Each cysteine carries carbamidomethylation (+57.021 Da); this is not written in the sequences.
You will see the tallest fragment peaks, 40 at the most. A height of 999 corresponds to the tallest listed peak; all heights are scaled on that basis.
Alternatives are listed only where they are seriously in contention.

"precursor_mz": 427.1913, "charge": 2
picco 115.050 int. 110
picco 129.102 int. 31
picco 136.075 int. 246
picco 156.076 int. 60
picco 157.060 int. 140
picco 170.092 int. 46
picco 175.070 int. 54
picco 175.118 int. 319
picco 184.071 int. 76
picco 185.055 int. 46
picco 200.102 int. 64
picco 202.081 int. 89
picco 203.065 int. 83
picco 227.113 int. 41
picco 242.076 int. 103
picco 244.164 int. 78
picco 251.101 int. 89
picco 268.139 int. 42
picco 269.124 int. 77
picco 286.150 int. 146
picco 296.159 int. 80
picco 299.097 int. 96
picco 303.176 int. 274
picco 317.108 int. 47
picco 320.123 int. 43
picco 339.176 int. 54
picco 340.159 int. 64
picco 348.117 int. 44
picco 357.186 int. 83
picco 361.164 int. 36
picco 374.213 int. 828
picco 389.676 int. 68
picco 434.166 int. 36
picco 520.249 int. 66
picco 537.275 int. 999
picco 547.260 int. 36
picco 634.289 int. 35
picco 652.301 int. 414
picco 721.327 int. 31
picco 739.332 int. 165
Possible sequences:
1. GGSDYAQR | firm, 99%
Formula: C34H52N12O14 | Monoisotopic mass: 852.3726 Da | Precursor error: -5.3 ppm | Bonds covered: 6 of 7 | Neutral mass: 852.368 Da | Stretches of unproven order: none
Peak annotations: 175.118: y(1); 303.176: y(2); 374.213: y(3); 537.275: y(4); 652.301: y(5); 739.332: y(6); 115.050: b(2); 202.081: b(3); 317.108: b(4); 286.150: y(2)-NH3; 357.186: y(3)-NH3; 520.249: y(4)-NH3; 634.289: y(5)-H2O; 721.327: y(6)-H2O; 361.164: y(6)-H2O^2; 389.676: y(7)-H2O^2; 184.071: b(3)-H2O; 299.097: b(4)-H2O; 175.070: int SD-CO; 185.055: int SD-H2O; 200.102: int AQ; 203.065: int SD; 136.075: Imm-Y

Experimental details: Peptides were produced with trypsin as the protease. Recorded with HCD fragmentation (instrument: Orbitrap Fusion Lumos).